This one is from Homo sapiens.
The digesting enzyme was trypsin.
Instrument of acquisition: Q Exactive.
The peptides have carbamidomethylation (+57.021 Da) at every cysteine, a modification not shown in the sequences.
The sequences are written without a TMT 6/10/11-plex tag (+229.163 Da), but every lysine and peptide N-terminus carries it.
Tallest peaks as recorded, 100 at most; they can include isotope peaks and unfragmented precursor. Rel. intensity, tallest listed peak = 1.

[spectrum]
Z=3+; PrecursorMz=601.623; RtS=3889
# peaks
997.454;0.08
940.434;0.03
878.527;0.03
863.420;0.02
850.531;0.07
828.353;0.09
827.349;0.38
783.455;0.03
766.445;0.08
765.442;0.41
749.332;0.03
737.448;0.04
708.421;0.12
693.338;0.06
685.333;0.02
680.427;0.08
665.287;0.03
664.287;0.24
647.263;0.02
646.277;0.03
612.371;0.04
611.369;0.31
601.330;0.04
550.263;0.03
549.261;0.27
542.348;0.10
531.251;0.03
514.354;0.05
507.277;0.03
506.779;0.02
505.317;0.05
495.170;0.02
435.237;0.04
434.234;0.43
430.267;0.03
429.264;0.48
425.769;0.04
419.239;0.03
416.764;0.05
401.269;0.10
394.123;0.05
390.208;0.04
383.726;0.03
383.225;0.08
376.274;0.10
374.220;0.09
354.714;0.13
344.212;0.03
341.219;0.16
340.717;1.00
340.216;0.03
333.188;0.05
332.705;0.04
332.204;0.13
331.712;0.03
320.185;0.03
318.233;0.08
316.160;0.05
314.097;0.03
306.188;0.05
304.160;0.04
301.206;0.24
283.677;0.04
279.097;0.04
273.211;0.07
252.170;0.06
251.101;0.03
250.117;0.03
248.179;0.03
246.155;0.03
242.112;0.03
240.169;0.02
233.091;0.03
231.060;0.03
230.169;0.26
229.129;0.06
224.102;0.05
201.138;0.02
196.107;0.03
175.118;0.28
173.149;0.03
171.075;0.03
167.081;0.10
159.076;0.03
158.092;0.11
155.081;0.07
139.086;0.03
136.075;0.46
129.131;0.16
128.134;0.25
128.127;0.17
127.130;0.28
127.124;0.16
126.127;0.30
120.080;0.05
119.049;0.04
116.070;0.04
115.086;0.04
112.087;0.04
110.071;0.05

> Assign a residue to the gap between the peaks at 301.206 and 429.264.
The peaks are 128.058 apart, matching glutamine (Q) with residue mass 128.059.

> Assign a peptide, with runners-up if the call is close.
AQLS(+79.97)PGIYDDTSAR
ID confidence: 99%

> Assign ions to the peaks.
112.087 R-NH3 immonium, 126.127 tag reporter, 127.124 tag reporter, 127.130 tag reporter, 128.127 tag reporter, 128.134 tag reporter, 129.131 tag reporter, 136.075 Y immonium, 155.081 internal-PG, 158.092 y(1)-NH3, 159.076 internal-SA, 175.118 y(1), 229.129 y(2)-NH3, 230.169 cleaved tag, 231.060 internal-DD, 246.155 y(2), 251.101 internal-YD-CO, 273.211 a(1), 279.097 internal-YD, 301.206 b(1), 316.160 y(3)-NH3, 333.188 y(3), 394.123 internal-YDD, 401.269 a(2), 429.264 b(2), 430.267 b(2) M+1, 434.234 y(4), 435.237 y(4) M+1, 495.170 internal-YDDT, 514.354 a(3), 531.251 y(5)-H2O, 542.348 b(3), 549.261 y(5), 550.263 y(5) M+1, 611.369 b(4)-H3PO4, 612.371 b(4)-H3PO4 M+1, 646.277 y(6)-H2O, 647.263 y(6)-NH3, 664.287 y(6), 665.287 y(6) M+1, 708.421 b(5)-H3PO4, 765.442 b(6)-H3PO4, 766.445 b(6)-H3PO4 M+1, 827.349 y(7), 828.353 y(7) M+1, 863.420 b(6), 878.527 b(7)-H3PO4, 940.434 y(8), 997.454 y(9)

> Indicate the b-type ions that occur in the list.
b1, b2, b3 and b6.

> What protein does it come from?
Nuclear receptor corepressor 1 (NCOR1, O75376), residues 1469 to 1482.